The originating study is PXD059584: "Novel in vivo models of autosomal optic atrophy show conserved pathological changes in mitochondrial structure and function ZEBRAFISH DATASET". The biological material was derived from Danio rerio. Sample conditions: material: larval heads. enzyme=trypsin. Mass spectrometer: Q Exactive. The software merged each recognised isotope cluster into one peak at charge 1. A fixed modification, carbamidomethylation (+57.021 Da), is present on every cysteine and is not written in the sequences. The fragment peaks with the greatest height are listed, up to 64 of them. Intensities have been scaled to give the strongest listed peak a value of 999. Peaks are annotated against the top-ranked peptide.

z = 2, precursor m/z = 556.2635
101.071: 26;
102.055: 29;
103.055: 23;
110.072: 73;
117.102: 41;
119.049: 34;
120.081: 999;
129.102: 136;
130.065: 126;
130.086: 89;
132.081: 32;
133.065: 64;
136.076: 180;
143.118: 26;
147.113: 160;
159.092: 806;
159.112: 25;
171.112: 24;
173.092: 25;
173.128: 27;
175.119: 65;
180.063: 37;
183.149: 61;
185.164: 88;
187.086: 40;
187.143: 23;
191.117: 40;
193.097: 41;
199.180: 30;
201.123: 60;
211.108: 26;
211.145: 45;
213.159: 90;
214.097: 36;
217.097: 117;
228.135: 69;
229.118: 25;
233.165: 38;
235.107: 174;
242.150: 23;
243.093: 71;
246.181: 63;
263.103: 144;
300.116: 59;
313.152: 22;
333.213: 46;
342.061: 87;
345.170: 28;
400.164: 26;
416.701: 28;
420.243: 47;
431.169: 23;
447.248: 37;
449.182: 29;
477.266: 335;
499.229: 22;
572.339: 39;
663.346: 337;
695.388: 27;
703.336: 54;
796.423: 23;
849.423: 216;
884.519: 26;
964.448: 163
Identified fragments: y1 147.11, y2 246.18, y3 333.21, y4 420.24, y5 477.27, y6 663.35, y7 849.42, y8 964.45, b2 263.10, b3 449.18, y1-H2O 129.10, y1-NH3 130.09, y7-NH3++ 416.70, b3-H2O 431.17, a2 235.11, Imm-F 120.08, Imm-W 159.09
Shortlist:
1. FDWWGSSVK | near certain, 99%
PTMs: none | Chemical formula: C54H70N12O14 | Backbone bonds with an ion: 8 of 8 | Source protein: Elastase 3 like isoform X1 (ela3l, A0A8M9QDY3)